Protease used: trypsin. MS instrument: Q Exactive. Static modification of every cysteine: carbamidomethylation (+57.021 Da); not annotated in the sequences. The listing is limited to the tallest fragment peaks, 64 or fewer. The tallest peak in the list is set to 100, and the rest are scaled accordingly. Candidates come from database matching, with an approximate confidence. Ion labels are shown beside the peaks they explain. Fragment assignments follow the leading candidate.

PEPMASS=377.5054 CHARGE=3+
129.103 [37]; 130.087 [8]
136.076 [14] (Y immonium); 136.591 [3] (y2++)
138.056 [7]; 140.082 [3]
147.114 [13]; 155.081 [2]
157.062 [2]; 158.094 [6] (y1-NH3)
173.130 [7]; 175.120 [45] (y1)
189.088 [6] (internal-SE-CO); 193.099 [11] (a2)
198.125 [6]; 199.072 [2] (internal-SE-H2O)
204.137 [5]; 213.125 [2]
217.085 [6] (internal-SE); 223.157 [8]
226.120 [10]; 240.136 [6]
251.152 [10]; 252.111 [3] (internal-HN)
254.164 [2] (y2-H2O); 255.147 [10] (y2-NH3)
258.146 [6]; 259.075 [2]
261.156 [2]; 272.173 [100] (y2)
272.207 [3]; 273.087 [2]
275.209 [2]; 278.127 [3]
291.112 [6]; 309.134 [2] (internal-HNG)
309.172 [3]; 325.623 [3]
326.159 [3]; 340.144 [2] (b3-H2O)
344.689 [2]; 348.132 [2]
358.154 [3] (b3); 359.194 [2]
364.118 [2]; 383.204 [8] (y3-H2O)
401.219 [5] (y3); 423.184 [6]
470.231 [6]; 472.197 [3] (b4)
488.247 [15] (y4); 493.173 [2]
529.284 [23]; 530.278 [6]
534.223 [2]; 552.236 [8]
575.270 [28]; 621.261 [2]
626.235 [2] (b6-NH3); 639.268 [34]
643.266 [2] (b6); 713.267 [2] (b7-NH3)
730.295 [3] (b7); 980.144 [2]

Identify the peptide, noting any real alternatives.
GYHNGNSEPR
Confidence in the match: 0.99

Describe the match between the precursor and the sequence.
Compared with the calculated m/z (377.5040), the error amounts to +3.8 ppm.

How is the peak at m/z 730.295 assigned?
m/z 730.295 is labelled b7, which refers to the first 7 residues (GYHNGNS), charge 1+.

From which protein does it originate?
Lactoylglutathione lyase (At1g08110, Q8H0V3), residues 111 to 120 (other genes whose proteins hold it: 3).

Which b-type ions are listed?
b3, b4, b6 and b7.